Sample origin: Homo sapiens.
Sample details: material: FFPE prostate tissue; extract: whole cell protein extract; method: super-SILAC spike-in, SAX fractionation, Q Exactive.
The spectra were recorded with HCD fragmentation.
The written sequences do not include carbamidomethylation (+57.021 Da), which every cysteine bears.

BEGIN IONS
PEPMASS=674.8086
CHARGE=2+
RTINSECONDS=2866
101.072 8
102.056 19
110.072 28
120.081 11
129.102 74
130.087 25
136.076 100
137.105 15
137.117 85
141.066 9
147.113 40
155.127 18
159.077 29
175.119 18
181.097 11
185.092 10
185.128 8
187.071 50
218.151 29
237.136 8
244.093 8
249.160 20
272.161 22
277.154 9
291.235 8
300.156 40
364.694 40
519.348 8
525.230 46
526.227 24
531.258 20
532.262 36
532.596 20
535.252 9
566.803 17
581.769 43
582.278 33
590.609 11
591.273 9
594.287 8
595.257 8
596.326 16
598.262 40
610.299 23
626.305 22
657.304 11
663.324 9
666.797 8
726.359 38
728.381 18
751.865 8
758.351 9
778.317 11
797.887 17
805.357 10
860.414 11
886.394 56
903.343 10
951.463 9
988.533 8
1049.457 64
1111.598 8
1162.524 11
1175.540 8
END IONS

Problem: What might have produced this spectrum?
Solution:
1. GEIYCKGCYAK 99%

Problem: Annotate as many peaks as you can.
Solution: 102.056 -> E immonium, 129.102 -> y1-H2O+, 130.087 -> y1-NH3+, 136.076 -> Y immonium, 147.113 -> y1+, 159.077 -> a2+, 187.071 -> b2+, 218.151 -> y2+, 249.160 -> int IY-CO, 272.161 -> a3+, 277.154 -> int IY, 300.156 -> b3+, 525.230 -> y8++, 581.769 -> y9++, 598.262 -> y5+, 726.359 -> y6+, 886.394 -> y7+, 1049.457 -> y8+, 1162.524 -> y9+

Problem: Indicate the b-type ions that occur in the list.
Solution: b2 and b3.

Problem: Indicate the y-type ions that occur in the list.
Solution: y1, y2, y5, y6, y7, y8 and y9.